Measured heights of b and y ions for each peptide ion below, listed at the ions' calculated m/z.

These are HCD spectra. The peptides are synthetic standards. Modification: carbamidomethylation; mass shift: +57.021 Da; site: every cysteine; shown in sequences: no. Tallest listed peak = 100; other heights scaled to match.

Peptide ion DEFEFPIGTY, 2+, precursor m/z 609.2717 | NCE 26
[182.081,96] y1
[245.077,61] b2
[283.129,19] y2
[340.150,19] y3
[392.145,33] b3
[521.188,45] b4
[550.287,100] y5
[668.256,28] b5
[697.356,37] y6
[765.309,14] b6
[878.393,9] b7
[935.415,11] b8
[1036.462,16] b9

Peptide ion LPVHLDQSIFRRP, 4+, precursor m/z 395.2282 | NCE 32
[116.071,2] y1
[211.144,1] b2
[224.139,1] b4(2+)
[259.157,1] y6(3+)
[272.172,4] y2
[288.174,1] y4(2+)
[344.716,1] y5(2+)
[388.232,4] y6(2+)
[423.567,100] y10(3+)
[428.273,1] y3
[447.271,2] b4
[452.262,63] y7(2+)
[456.590,11] y11(3+)
[488.941,10] y12(3+)
[509.775,40] y8(2+)
[566.317,85] y9(2+)
[575.341,2] y4
[634.847,92] y10(2+)
[675.382,1] b6
[684.381,23] y11(2+)
[688.425,1] y5
[775.457,1] y6
[903.516,3] y7
[1018.543,1] y8
[1131.627,1] y9

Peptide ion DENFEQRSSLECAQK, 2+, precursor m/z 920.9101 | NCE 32
[147.113,47] y1
[245.077,29] b2
[275.171,39] y2
[346.208,47] y3
[359.120,45] b3
[506.239,67] y4
[603.798,36] y10(2+)
[635.282,33] y5
[668.320,17] y11(2+)
[741.854,12] y12(2+)
[748.366,15] y6
[783.828,4] b13(2+)
[798.875,64] y13(2+)
[835.398,16] y7
[847.857,4] b14(2+)
[863.397,68] y14(2+)
[919.390,26] b7
[922.430,19] y8
[1006.422,14] b8
[1078.531,18] y9
[1093.454,23] b9
[1206.539,63] b10
[1335.581,100] b11
[1495.612,21] b12
[1566.649,33] b13
[1694.708,14] b14

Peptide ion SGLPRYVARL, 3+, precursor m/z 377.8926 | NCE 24
[132.102,1] y1
[145.061,3] b2
[256.153,1] b5(2+)
[258.145,2] b3
[288.203,1] y2
[311.190,1] y5(2+)
[337.685,1] b6(2+)
[359.240,2] y3
[389.240,1] y6(2+)
[437.767,100] y7(2+)
[458.309,1] y4
[494.309,22] y8(2+)
[500.788,1] b9(2+)
[511.299,1] b5
[522.819,45] y9(2+)
[621.372,1] y5
[674.362,1] b6

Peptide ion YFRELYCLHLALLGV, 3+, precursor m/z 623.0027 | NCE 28
[118.086,18] y1
[175.108,39] y2
[288.192,3] y3
[641.805,32] b9(2+)
[698.348,35] b10(2+)
[709.367,1] b5
[733.866,100] b11(2+)
[790.408,53] b12(2+)
[846.950,8] b13(2+)
[875.461,10] b14(2+)
[1032.461,1] b7
[1145.545,5] b8

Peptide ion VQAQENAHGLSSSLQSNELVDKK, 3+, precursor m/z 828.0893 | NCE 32
[147.113,19] y1
[228.134,98] b2
[275.208,33] y2
[299.171,28] b3
[390.235,23] y3
[489.303,11] y4
[602.387,14] y5
[845.473,16] y7
[932.505,38] y8
[963.998,19] y18(2+)
[1028.519,20] y19(2+)
[1060.563,23] y9
[1092.548,22] y20(2+)
[1128.067,100] y21(2+)
[1260.679,10] y11
[1309.613,12] b13
[1434.743,10] y13
[1604.849,12] y15

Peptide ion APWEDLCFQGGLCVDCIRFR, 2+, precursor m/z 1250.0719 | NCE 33
[169.097,3] b2
[175.119,12] y1
[322.187,6] y2
[355.176,3] b3
[599.246,7] b5
[712.330,2] b6
[751.403,44] y5
[872.361,3] b7
[894.411,7] y14(2+)
[950.953,100] y15(2+)
[1008.466,19] y16(2+)
[1072.987,3] y17(2+)
[1125.529,2] y8
[1147.488,3] b9
[1166.027,8] y18(2+)
[1214.553,8] y19(2+)
[1352.656,3] y11

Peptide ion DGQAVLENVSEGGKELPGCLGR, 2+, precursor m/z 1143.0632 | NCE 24
[175.119,16] y1
[372.151,14] b4
[471.220,15] b5
[659.329,100] y6
[713.346,16] b7
[772.413,32] y7
[907.957,18] y17(2+)
[926.458,19] b9
[993.010,20] y19(2+)
[1085.550,95] y21(2+)
[1086.572,44] y10
[1272.636,16] y12
[1359.669,36] y13
[1513.713,21] b15
[1572.780,22] y15
[1626.797,45] b16
[1701.823,18] y16
[1814.906,10] y17

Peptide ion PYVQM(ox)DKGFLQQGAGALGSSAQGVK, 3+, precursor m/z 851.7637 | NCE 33
[147.113,19] y1
[246.181,5] y2
[261.123,100] b2
[303.203,16] y3
[360.192,31] b3
[431.261,12] y4
[488.250,16] b4
[502.298,13] y5
[589.330,19] y6
[662.324,12] b11(2+)
[676.362,24] y7
[733.384,88] y8
[750.313,13] b6
[809.931,9] y17(2+)
[846.468,46] y9
[878.408,7] b7
[917.505,19] y10
[935.429,11] b8
[974.527,53] y11
[1045.564,17] y12
[1082.498,11] b9
[1102.585,56] y13
[1195.582,10] b10
[1230.644,11] y14

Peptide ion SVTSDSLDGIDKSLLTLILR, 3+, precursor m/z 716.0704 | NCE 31
[175.119,14] y1
[187.108,44] b2
[288.155,9] b3
[288.203,3] y2
[401.287,4] y3
[514.371,7] y4
[586.374,4] y10(2+)
[615.419,16] y5
[671.427,15] y12(2+)
[728.503,17] y6
[728.940,40] y13(2+)
[785.482,9] y14(2+)
[828.998,19] y15(2+)
[886.512,29] y16(2+)
[928.619,10] y8
[930.028,40] y17(2+)
[980.552,100] y18(2+)
[1056.714,4] y9
[1171.741,4] y10
[1341.846,4] y12
[1456.873,5] y13

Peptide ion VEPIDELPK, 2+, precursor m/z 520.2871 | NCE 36
[147.113,12] y1
[229.118,54] b2
[244.166,100] y2
[326.171,33] b3
[357.250,19] y3
[357.705,1] y6(2+)
[406.232,70] y7(2+)
[486.292,16] y4
[601.319,71] y5
[714.403,51] y6
[811.456,72] y7
[940.499,3] y8

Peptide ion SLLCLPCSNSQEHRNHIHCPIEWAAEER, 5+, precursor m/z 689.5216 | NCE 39
[175.119,66] y1
[201.123,100] b2
[304.162,69] y2
[314.207,19] b3
[433.204,20] y3
[474.238,8] b4
[502.246,3] y8(2+)
[504.241,59] y4
[504.242,59] y12(3+)
[575.278,53] y5
[699.317,3] y11(2+)
[761.358,39] y6
[800.373,6] y19(3+)
[890.400,36] y7
[953.093,3] y23(3+)
[1003.484,7] y8
[1100.537,34] y9
[1260.568,9] y10
[1260.571,9] b11
[1397.627,5] y11

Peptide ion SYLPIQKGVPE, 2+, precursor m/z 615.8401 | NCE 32
[148.060,2] y1
[245.113,100] y2
[251.103,55] b2
[364.187,6] b3
[385.724,1] y7(2+)
[434.250,29] y8(2+)
[461.239,2] b4
[490.792,5] y9(2+)
[529.298,7] y5
[574.324,1] b5
[657.357,7] y6
[702.382,1] b6
[770.441,4] y7
[830.477,1] b7
[867.493,28] y8
[887.499,10] b8
[980.578,3] y9
[986.567,17] b9